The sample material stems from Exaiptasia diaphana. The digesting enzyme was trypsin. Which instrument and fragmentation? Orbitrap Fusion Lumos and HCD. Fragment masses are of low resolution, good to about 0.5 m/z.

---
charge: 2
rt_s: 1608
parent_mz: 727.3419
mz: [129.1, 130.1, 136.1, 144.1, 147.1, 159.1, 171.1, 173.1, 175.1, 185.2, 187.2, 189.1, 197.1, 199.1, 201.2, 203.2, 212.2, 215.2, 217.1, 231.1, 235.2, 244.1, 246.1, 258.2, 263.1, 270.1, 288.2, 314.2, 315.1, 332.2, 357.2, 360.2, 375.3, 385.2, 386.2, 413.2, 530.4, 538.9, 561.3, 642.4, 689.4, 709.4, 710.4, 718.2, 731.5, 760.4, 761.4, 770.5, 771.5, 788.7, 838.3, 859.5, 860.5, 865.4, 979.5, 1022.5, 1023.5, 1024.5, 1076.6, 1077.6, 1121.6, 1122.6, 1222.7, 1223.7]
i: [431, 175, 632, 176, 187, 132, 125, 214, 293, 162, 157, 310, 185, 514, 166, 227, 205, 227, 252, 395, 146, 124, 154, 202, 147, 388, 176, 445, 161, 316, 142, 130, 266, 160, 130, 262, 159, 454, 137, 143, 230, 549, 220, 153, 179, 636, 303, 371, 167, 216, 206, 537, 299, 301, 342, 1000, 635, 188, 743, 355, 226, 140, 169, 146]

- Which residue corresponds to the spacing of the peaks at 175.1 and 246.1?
  gap=71.0; residue=alanine (A); residue mass=71.0

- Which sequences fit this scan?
  - ITYPNGVSC[+57.0215]SEAR (secure, 99%)

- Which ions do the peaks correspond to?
  136.1 Imm-Y | 175.1 y_1 | 187.2 a_2 | 197.1 b_2-H2O | 215.2 b_2 | 246.1 y_2 | 360.2 b_3-H2O | 375.3 y_3 | 538.9 y_10(2+) | 561.3 a_5 | 709.4 y_6 | 710.4 y_6 M+1 | 865.4 y_8 | 979.5 y_9 | 1076.6 y_10 | 1077.6 y_10 M+1